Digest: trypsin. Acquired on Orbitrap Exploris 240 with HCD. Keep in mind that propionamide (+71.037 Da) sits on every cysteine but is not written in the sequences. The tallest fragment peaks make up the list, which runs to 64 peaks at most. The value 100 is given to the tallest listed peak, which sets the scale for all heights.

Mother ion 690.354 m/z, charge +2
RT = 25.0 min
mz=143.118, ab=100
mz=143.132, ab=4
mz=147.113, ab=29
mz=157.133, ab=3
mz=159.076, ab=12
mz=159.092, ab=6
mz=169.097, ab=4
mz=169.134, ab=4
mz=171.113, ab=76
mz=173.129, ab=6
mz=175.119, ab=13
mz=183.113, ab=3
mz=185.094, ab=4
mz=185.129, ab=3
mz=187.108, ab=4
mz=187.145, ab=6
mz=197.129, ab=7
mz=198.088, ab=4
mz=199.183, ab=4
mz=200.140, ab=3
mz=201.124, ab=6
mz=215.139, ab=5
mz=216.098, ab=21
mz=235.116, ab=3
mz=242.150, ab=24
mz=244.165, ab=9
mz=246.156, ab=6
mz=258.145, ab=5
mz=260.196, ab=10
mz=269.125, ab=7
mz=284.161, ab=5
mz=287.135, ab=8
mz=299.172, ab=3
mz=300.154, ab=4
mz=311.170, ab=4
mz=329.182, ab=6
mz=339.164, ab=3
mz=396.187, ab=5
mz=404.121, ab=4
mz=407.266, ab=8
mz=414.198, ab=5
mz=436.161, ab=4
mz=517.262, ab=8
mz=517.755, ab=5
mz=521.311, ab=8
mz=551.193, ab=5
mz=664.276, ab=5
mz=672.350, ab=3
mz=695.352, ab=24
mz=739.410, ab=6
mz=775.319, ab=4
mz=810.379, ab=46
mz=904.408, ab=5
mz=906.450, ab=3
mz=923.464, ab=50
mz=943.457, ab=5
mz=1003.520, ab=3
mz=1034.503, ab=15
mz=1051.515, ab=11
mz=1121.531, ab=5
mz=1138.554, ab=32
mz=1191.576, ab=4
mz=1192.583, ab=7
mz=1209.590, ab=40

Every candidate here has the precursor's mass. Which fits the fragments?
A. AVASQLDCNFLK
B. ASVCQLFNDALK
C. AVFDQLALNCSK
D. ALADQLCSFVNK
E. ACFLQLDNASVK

A. Compare the matched b and y ions: 13 for A, 4 for B, 3 for C, 2 for D and 1 for E.

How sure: 0.99
Ions assigned: y1 = 147.11 | y2 = 260.20 | y3 = 407.27 | y4 = 521.31 | y5 = 695.35 | y6 = 810.38 | y7 = 923.46 | y8 = 1051.52 | y9 = 1138.55 | y10 = 1209.59 | b2 = 171.11 | b3 = 242.15 | b4 = 329.18 | y8-NH3 = 1034.50 | y8-H2O 2+ = 517.26 | y8-NH3 2+ = 517.76 | y9-NH3 = 1121.53 | y10-H2O = 1191.58 | b4-H2O = 311.17 | a2 = 143.12 | AS internal = 159.08 | SQ-H2O internal = 198.09 | SQ internal = 216.10 | VAS internal = 258.15 | ASQ-H2O internal = 269.13 | ASQ internal = 287.14 | DCN internal = 404.12 | CNF internal = 436.16 | DCNF internal = 551.19